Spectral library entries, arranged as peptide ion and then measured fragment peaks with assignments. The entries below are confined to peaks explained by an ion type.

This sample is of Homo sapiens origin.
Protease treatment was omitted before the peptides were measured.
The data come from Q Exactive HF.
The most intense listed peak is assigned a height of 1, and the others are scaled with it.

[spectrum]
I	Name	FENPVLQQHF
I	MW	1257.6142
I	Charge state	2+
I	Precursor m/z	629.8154
m/z | intensité | attribution
868.467 | 1.000 | y7
120.081 | 0.811 | Imm-F
277.119 | 0.430 | b2
982.512 | 0.411 | y8
249.124 | 0.385 | a2
672.349 | 0.341 | y5
110.072 | 0.216 | Imm-H
166.087 | 0.149 | y1
303.146 | 0.117 | y2
391.161 | 0.110 | b3
559.265 | 0.109 | y4
102.056 | 0.099 | Imm-E
771.417 | 0.097 | y6
87.056 | 0.070 | Imm-N
703.389 | 0.069 | internal-PVLQQH
P(correct): 99%

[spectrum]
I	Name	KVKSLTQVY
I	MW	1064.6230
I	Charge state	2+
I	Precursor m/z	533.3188
m/z | intensité | attribution
84.081 | 1.000 | Imm-K-NH3
182.081 | 0.869 | y1
136.076 | 0.807 | Imm-Y
785.488 | 0.798 | b7
86.097 | 0.760 | Imm-L/I
281.150 | 0.372 | y2
74.061 | 0.289 | Imm-T
884.553 | 0.285 | b8
228.171 | 0.137 | b2
767.478 | 0.127 | b7-H2O
556.382 | 0.107 | b5
838.464 | 0.082 | y7
384.737 | 0.076 | b7-NH3(2+)
P(correct): 99%

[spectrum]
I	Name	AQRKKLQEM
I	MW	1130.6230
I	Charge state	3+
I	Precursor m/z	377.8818
m/z | intensité | attribution
86.097 | 1.000 | Imm-L/I
150.059 | 0.897 | y1
104.054 | 0.754 | Imm-M
84.082 | 0.692 | Imm-K-NH3
84.045 | 0.550 | Imm-E-H2O
836.510 | 0.303 | b7-NH3
261.091 | 0.173 | y2-H2O
491.793 | 0.164 | b8(2+)
484.299 | 0.121 | b4
200.103 | 0.096 | b2
483.282 | 0.095 | b8-NH3(2+)
427.272 | 0.095 | b7(2+)
356.204 | 0.090 | b3
P(correct): 99%